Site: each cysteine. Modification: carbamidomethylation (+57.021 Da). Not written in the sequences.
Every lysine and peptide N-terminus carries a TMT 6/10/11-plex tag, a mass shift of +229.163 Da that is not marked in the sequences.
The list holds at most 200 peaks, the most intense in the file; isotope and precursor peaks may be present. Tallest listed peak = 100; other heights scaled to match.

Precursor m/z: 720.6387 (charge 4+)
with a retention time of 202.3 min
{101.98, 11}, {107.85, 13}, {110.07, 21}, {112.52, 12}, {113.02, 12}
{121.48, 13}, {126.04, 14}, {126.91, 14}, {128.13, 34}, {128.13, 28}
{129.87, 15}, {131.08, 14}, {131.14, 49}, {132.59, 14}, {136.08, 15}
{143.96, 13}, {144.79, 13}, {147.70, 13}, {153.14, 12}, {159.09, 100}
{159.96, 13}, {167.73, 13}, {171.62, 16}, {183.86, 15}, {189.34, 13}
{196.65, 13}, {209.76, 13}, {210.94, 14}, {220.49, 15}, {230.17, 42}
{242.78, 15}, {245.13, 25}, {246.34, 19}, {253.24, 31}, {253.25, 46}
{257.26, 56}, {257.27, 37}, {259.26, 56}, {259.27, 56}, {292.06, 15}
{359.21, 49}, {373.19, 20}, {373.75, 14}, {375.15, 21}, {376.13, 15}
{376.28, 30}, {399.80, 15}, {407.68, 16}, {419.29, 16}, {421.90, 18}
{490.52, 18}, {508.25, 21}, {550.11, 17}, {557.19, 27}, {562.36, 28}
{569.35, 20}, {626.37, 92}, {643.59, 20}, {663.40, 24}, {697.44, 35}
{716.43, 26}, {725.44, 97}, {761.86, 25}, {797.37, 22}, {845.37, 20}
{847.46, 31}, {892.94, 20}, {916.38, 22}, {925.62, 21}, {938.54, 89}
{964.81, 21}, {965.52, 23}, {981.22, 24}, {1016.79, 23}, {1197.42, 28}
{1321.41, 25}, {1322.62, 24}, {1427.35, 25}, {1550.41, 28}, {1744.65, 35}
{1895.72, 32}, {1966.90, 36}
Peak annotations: y1 at 376.28 | y2 at 562.36 | y3 at 663.40 | b1 at 359.21 | b3 at 569.35 | b4 at 626.37 | b5 at 725.44 | b8 at 938.54 | y4-H2O at 716.43 | y5-H2O at 847.46 | a5 at 697.44 | internal PFQ at 373.19 | Imm-Y at 136.08 | Imm-W at 159.09 | cleaved tag at 230.17 | reporter ion at 128.13 | reporter ion at 128.13 | reporter ion at 131.14
Peptide: EPLGVVGGIGAWNYPFQMATWK (0.90)
Modifications: only the fixed ones
Formula: C131[13C]8H205N29[15N]2O33S
Calculated mass: 2878.5246 Da
Bonds covered: 8 of 21
Precursor neutral mass: 2878.526 Da

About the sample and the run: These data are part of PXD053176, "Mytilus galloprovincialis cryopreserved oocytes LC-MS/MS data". The biological source of the sample is Mytilus galloprovincialis. Sample details: material: oocytes; multiplexed conditions: seawater control, DMSO 1.5 M, ethylene glycol 1.5 M, each cryoprotectant with flash freezing or monitored slow freezing; fraction: 8. Peptides were produced with trypsin as the protease. The instrument in this experiment was LTQ Orbitrap Elite.